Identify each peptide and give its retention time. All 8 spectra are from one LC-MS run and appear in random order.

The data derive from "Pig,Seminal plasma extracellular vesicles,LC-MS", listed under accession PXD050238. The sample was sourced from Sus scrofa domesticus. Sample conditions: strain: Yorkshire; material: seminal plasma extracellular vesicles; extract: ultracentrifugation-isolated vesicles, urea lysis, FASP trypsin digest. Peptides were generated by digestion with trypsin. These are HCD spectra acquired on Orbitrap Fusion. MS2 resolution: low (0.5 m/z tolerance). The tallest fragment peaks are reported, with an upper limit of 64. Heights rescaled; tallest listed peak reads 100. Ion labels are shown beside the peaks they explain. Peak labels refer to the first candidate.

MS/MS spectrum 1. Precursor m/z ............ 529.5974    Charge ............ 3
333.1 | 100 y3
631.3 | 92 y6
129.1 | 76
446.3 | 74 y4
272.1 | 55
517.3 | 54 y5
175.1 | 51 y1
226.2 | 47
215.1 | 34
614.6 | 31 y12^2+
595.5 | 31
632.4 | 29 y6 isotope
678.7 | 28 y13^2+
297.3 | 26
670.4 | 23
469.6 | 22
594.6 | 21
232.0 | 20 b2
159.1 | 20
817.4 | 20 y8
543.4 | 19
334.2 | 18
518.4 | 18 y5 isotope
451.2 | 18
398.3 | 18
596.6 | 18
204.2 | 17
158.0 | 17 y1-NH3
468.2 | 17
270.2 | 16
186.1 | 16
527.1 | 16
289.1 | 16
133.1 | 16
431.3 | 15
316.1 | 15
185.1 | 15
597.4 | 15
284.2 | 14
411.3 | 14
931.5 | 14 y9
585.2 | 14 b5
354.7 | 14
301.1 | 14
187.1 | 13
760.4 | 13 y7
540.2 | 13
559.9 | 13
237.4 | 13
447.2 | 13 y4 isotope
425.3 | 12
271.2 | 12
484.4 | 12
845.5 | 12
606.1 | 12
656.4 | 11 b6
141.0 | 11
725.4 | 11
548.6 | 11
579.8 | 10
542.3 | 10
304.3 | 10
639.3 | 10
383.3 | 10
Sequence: AC(+57.02)KPQANGENAISAR
Estimated confidence: confident, 99%
RT (min): 8.2

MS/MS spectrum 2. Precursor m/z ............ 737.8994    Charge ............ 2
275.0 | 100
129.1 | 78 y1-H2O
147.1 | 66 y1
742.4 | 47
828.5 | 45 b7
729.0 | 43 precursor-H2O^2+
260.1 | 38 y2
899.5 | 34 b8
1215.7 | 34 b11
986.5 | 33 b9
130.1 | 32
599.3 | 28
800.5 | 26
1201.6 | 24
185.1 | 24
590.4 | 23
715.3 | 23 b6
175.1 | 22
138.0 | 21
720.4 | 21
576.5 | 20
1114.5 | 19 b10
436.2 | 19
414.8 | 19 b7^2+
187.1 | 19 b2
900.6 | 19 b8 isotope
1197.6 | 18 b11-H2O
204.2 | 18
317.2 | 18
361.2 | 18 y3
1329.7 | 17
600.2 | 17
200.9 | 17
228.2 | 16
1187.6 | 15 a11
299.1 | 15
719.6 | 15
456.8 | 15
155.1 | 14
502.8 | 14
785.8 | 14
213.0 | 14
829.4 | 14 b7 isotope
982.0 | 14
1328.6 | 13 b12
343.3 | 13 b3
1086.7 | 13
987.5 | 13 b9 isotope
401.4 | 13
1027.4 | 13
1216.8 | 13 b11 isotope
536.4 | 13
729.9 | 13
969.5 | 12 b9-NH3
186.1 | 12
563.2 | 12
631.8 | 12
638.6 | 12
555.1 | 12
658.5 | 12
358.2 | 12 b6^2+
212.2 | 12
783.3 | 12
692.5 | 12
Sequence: VSREENLASQTLK
Estimated confidence: confident, 99%
RT (min): 17.2

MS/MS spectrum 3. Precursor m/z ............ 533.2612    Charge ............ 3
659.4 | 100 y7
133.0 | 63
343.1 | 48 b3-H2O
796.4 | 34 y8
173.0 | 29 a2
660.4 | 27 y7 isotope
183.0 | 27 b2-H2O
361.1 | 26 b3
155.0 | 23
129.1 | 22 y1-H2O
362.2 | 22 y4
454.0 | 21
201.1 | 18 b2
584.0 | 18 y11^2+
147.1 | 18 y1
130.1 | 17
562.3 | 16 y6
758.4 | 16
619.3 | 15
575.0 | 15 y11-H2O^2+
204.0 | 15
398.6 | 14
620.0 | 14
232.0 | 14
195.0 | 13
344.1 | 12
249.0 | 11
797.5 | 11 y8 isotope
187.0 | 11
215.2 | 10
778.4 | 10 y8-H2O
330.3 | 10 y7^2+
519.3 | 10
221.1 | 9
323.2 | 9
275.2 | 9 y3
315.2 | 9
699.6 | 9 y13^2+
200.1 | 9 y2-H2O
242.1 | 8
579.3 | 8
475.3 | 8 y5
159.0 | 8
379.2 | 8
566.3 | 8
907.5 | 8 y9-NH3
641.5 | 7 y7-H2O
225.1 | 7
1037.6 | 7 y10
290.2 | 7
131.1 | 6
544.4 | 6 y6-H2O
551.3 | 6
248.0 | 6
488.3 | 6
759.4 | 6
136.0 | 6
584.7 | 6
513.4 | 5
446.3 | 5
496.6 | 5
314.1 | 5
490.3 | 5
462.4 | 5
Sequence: EAC(+57.02)AELQHPSLSGAK
Estimated confidence: confident, 99%
RT (min): 19.9

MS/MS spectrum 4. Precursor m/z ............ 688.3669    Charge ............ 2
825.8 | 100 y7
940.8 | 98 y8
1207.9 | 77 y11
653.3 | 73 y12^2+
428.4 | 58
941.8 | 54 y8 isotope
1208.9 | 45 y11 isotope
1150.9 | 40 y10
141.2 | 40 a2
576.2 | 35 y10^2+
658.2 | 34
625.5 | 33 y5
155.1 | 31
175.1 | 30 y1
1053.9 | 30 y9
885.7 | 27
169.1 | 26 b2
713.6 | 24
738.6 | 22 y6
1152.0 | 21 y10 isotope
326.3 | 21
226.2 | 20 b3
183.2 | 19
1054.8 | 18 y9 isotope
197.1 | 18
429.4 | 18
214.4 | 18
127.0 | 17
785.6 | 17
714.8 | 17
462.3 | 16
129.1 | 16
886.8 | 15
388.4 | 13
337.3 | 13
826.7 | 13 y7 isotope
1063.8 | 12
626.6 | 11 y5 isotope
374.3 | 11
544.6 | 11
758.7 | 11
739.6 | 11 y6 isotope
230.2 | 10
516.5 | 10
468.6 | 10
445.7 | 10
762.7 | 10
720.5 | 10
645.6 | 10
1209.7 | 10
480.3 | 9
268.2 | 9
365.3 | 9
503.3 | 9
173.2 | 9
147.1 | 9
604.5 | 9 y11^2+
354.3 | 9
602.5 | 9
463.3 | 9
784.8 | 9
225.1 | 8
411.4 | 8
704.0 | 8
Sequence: APGPLDSLYSTVR
Estimated confidence: confident, 99%
RT (min): 52.7

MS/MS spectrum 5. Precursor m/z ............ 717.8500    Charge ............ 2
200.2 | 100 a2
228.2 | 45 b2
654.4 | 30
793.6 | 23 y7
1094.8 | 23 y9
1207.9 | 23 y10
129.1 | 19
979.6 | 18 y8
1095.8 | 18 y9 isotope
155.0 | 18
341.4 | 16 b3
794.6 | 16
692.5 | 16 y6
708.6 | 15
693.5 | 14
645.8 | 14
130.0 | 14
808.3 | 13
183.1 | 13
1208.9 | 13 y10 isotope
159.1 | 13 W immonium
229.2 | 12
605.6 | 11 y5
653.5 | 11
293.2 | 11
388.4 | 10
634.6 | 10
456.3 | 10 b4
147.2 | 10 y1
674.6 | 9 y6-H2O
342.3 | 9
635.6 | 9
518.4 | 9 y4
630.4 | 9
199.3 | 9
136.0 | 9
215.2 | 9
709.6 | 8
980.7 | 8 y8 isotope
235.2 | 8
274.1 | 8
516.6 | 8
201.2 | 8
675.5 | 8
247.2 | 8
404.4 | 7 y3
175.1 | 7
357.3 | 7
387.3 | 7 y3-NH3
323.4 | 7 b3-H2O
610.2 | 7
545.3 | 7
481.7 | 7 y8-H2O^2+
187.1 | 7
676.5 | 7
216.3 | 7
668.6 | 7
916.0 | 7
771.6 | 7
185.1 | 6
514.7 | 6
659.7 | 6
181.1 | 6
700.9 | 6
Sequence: NILDWTSSNQEK
Estimated confidence: confident, 99%
RT (min): 42.2

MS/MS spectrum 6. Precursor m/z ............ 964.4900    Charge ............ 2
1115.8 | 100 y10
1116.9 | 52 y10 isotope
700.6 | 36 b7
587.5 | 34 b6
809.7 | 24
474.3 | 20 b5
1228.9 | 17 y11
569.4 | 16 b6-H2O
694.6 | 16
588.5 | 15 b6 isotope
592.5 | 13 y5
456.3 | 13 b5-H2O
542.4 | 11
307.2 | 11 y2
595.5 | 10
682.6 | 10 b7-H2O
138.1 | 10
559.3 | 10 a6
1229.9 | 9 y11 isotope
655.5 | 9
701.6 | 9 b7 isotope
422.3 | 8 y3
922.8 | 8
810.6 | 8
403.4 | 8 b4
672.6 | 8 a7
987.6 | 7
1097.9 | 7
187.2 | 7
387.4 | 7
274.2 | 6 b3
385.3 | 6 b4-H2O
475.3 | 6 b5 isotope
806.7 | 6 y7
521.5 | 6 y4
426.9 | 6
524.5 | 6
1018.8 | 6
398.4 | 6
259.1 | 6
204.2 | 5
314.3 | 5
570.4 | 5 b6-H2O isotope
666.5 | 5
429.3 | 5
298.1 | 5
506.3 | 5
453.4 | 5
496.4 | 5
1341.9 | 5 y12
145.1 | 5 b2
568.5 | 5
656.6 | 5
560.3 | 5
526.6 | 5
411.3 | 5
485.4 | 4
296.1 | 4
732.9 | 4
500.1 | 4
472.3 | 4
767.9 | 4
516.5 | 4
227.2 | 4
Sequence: SGEEALIIPPDTIAVDC(+57.02)K
Estimated confidence: confident, 99%
RT (min): 59.6

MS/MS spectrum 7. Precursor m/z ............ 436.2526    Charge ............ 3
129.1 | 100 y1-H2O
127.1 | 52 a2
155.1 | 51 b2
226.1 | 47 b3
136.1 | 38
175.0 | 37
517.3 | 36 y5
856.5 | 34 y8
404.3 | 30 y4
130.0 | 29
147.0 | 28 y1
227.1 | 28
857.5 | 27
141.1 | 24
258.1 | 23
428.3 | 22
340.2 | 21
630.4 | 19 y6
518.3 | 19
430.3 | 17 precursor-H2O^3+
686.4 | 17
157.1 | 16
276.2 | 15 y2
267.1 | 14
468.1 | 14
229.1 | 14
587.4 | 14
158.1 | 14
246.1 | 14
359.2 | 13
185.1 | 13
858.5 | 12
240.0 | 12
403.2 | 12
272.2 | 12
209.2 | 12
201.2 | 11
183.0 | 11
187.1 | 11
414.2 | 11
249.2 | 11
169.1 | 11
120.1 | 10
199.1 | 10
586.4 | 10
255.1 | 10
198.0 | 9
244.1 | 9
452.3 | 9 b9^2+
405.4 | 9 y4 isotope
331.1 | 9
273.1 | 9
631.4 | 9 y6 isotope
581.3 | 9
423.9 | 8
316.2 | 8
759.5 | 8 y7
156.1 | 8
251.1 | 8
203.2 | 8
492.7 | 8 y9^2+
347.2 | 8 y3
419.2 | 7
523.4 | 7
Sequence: GPAPKPELIGAEK
Estimated confidence: confident, 99%
RT (min): 20.2

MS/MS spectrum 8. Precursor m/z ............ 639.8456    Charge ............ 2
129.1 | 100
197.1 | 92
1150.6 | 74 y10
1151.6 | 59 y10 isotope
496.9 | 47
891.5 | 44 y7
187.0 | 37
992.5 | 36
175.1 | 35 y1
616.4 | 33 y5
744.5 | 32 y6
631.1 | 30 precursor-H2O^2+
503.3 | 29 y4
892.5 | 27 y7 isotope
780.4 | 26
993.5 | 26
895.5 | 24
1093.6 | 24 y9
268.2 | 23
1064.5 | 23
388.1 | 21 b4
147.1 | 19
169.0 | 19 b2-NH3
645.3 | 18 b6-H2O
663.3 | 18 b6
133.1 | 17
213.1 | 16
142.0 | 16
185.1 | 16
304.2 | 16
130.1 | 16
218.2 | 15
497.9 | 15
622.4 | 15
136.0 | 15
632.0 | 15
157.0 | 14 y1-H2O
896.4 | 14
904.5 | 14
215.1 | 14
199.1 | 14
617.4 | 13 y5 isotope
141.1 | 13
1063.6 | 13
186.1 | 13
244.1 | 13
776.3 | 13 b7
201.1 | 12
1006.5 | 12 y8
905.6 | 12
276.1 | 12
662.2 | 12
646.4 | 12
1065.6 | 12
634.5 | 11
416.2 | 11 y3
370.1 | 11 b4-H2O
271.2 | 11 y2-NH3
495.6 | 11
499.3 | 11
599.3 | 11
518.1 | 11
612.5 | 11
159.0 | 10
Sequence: KGSDFQLSQLR
Estimated confidence: confident, 99%
RT (min): 28.8